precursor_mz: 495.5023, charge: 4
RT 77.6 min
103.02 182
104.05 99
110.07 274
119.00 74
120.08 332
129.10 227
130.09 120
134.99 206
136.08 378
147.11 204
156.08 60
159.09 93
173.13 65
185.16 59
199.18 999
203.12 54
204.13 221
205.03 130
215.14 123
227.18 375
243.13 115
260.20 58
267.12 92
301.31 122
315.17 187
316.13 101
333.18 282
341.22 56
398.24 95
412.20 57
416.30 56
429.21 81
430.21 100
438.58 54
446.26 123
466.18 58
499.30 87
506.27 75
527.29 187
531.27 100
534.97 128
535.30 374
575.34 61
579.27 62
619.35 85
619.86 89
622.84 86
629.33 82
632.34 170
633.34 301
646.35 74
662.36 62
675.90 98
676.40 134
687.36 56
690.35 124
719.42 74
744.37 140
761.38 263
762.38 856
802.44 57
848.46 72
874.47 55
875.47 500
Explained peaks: 104.05 [imm(M)], 110.07 [imm(H)], 120.08 [b2-NH3(2+)], 129.10 [y1-H2O], 130.09 [y1-NH3], 136.08 [imm(Y)], 147.11 [y1], 341.22 [y3], 398.24 [y4], 499.30 [a5], 506.27 [y9(2+)], 527.29 [b5], 535.30 [y5], 579.27 [b15(3+)], 662.36 [a6], 690.35 [b6], 719.42 [y7], 848.46 [y8]
Hits:
* VRDGVYFMYEALHGPPK (firm, 99%)
Chemical formula: C92H135N23O24S
Share of listed intensity explained: 28%
Cleavages seen: 10 of 16
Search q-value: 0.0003
Protein match: Adenylosuccinate synthetase isozyme 1 (Adss1, P28650)
Organism: Mus musculus

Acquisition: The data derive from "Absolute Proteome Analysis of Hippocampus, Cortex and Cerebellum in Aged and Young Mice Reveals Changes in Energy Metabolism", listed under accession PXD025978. Biological source: Mus musculus. Conditions of this sample: strain: C57BL/10J; extract: SDS lysate, MED FASP LysC and trypsin digest. Digestion: trypsin. Acquisition details: instrument Q Exactive HF, fragmentation HCD.